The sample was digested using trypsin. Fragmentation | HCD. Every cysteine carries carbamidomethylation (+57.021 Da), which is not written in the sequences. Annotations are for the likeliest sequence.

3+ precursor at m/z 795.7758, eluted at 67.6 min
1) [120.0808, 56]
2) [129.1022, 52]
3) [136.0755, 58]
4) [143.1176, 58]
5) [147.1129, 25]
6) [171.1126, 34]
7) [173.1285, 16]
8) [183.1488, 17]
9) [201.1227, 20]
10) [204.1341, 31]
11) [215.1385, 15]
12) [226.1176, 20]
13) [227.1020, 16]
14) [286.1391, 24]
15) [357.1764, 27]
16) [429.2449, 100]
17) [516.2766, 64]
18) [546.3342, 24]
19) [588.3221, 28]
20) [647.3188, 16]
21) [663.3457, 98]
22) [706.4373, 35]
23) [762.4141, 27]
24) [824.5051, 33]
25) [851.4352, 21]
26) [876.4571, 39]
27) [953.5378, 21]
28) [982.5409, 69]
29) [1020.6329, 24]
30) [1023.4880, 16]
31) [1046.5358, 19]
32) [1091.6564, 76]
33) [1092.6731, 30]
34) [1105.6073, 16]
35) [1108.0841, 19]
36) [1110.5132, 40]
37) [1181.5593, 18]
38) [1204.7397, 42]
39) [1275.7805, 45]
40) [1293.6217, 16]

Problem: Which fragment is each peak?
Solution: 429.2449 -> y4; 663.3457 -> y6; 1091.6564 -> b11; 516.2766 -> y5; 143.1176 -> a2; 120.0808 -> imm F; 129.1022 -> y1-H2O; 1275.7805 -> b13; 1204.7397 -> b12; 876.4571 -> y8; 171.1126 -> b2; 824.5051 -> b8; 204.1341 -> y2; 357.1764 -> b4; 762.4141 -> y7; 147.1129 -> y1; 546.3342 -> b11++; 286.1391 -> b3; 226.1176 -> internal PQ; 1181.5593 -> y11; 1023.4880 -> y9

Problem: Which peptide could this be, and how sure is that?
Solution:
1. AVDAVVRLPVALASM(+15.99)NVFSPQGK (good, 90%)

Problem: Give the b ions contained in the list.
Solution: b2, b3, b4, b8, b11, b12 and b13.

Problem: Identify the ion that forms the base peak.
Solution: The annotation at m/z 429.2449 is y4, which stands for the last 4 residues (PQGK), charge 1+.

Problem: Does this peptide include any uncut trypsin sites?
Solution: The sequence shows 1: after R7.

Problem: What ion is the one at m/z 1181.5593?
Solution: It is y11 at m/z 1181.5593: the last 11 residues (ASMNVFSPQGK), charge 1+.